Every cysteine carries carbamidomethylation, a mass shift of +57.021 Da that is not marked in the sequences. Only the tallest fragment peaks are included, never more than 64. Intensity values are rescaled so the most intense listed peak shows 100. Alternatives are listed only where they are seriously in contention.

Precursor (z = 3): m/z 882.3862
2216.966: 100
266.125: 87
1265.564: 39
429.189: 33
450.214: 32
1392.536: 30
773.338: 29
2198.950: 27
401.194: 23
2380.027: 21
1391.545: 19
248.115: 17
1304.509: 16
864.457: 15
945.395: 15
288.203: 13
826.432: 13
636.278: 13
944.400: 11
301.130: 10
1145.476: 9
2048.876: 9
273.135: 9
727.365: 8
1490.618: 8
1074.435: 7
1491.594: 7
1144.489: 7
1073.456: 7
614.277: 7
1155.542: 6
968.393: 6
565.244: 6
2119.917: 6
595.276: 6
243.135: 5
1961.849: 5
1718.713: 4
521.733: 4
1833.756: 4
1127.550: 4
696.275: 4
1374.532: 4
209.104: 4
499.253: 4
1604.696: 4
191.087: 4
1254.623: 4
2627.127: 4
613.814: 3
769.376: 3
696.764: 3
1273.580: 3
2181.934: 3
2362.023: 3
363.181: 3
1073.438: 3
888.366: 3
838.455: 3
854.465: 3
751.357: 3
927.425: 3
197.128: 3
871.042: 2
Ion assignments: 209.104 internal AH | 248.115 b3-H2O | 266.125 b3 | 273.135 internal HY-CO | 301.130 internal HY | 363.181 y3 | 401.194 a4 | 429.189 b4 | 450.214 y4 | 499.253 internal PASKD | 521.733 b10(2+) | 565.244 y5 | 614.277 internal PASKDD | 636.278 y6 | 696.275 y13(2+) | 773.338 y7 | 927.425 b9 | 944.400 y9 | 1073.438 y10 | 1127.550 a11 | 1144.489 y11 | 1155.542 b11 | 1254.623 b12 | 1304.509 y12 | 1391.545 y13 | 1490.618 y14 | 1718.713 y16 | 1833.756 y17 | 1961.849 y18 | 2048.876 y19 | 2119.917 y20 | 2198.950 y21-H2O | 2216.966 y21 | 2362.023 y22-H2O | 2380.027 y22
First choice: GAHYPASKDDLVSCAEGNHADSGMR (confidence 0.99)
Formula: C107H165N35O40S2
Calculated monoisotopic mass: 2644.1394 Da
Precursor mass error: -1.0 ppm
Share of listed intensity explained: 70%
Bonds covered: 19 of 24
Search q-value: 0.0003
From protein: DUF2795 domain-containing protein (SRIMR7_08380, A0ABY3YW40)
Protein positions: 15-39
Organism: Streptomyces rimosus
Observed mass: 2644.137 Da

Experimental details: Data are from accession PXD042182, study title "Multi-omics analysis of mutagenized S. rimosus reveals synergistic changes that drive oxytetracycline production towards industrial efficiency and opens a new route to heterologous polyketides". Sample: Streptomyces rimosus subsp. rimosus. Conditions of this sample: material: cells. Digestion of the proteins employed trypsin. The peptides were measured on Q Exactive HF. Multiply charged fragments may be listed at their singly charged m/z, since the data were charge-deconvoluted.